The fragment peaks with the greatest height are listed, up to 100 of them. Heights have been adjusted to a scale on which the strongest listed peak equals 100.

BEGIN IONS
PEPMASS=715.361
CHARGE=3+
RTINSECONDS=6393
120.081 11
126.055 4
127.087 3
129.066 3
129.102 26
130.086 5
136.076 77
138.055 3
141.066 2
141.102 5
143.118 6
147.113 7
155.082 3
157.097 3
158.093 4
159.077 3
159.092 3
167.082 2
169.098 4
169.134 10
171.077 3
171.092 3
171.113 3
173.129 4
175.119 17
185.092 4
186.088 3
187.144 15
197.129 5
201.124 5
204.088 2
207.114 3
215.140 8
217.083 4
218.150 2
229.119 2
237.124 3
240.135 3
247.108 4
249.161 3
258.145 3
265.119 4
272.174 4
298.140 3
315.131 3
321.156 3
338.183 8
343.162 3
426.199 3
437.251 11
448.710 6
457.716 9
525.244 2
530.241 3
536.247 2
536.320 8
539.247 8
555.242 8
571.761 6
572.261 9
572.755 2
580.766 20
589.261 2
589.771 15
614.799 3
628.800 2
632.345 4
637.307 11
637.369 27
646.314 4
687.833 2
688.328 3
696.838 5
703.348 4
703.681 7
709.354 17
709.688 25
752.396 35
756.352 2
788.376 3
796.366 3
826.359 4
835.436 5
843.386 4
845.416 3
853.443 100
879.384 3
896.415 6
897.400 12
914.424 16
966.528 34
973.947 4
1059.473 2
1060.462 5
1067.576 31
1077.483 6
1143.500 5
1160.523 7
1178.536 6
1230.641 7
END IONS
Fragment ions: y1 +R = 175.119; y2 +Y = 338.183; y3 +V = 437.251; y4 +V = 536.320; y5 +T = 637.369; y6 +D = 752.396; y7 +T = 853.443; y8 +I = 966.528; y9 +T = 1067.576; y10 +Y = 1230.641; b2 +QG = 186.088; b3 +E = 315.131; b7 = 756.352; b8 +S = 843.386; b9 +A = 914.424; b9++ = 457.716; b10 +Y = 1077.483; b10++ = 539.247; b11 +T = 1178.536; b11++ = 589.771; b12++ +I = 646.314; b13++ +T = 696.838; y2-NH3 = 321.156; y7-H2O = 835.436; b4-NH3 = 426.199; b5-NH3 = 555.242; b8-NH3 = 826.359; b9-H2O = 896.415; b9-NH3 = 897.400; b9-H2O++ = 448.710; b10-H2O = 1059.473; b10-NH3 = 1060.462; b10-H2O++ = 530.241; b11-H2O = 1160.523; b11-H2O++ = 580.766; b12-H2O++ = 637.307; b13-H2O++ = 687.833; b13-NH3++ = 688.328; b15-NH3++ = 796.366; a2 = 158.093; p-H2O+++ = 709.354; p-NH3+++ = 709.688; internal SA-H2O = 141.066; internal PS-CO = 157.097; internal SA = 159.077; internal PS-H2O = 167.082; internal TV-CO = 173.129; internal PS = 185.092; internal TI-CO = 187.144; internal TI-H2O = 197.129; internal TV = 201.124; internal TI = 215.140; internal TD = 217.083; internal YT-CO = 237.124; internal EK-H2O = 240.135; internal YT-H2O = 247.108; internal EK = 258.145; internal YT = 265.119; internal PSSA = 343.162; imm Y = 136.076
Top candidate: QGEKEPSSAYTITDTVVYR, 0.99
Mods: none; Theoretical neutral mass: 2143.0433 Da; Intensity explained: 78%; Bond coverage: 14 of 18; Protein's organism: Bombyx mori

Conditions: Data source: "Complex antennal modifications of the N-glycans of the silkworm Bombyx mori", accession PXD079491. The sample was sourced from Bombyx mori. The proteins had been digested by trypsin. The instrument in this experiment was Q Exactive HF; ions were fragmented by HCD.